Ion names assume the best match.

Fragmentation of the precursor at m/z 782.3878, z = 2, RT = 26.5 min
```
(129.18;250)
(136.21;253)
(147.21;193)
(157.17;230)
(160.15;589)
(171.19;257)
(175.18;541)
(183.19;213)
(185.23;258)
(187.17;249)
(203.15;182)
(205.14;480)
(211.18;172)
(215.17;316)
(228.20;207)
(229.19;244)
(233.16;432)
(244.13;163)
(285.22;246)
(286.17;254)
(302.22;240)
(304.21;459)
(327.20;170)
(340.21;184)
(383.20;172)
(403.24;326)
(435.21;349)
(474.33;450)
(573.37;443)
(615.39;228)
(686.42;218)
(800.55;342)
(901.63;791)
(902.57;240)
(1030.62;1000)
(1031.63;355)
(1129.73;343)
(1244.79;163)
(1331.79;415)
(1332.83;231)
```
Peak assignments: 175.18 y1 +R | 304.21 y2 +E | 403.24 y3 +V | 474.33 y4 +A | 573.37 y5 +V | 686.42 y6 +I | 800.55 y7 +N | 901.63 y8 +T | 1030.62 y9 +E | 1129.73 y10 +V | 1244.79 y11 +D | 1331.79 y12 +S | 233.16 b2 +MT | 435.21 b4 +SD | 157.17 y1-18 | 286.17 y2-18 | 215.17 b2-18 | 302.22 b3-18 | 205.14 a2 | 902.57 y8 iso1 | 1031.63 y9 iso1 | 1332.83 y12 iso1
Peptide: MTSDVETNIVAVER, probability 0.99
Mods: none | Chemical formula: C64H110N18O25S | Theoretical neutral mass: 1562.7610 Da | Bonds covered: 12 of 13 | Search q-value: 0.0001 | Residues the ladder does not order: M1-T2

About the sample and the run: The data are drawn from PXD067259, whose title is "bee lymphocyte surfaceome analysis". Source organism: Apis mellifera. Peptides were generated by digestion with trypsin. Spectra were acquired by HCD fragmentation; the instrument was Orbitrap Exploris 240. Fragments were measured at unit resolution, so match them within 0.5 m/z.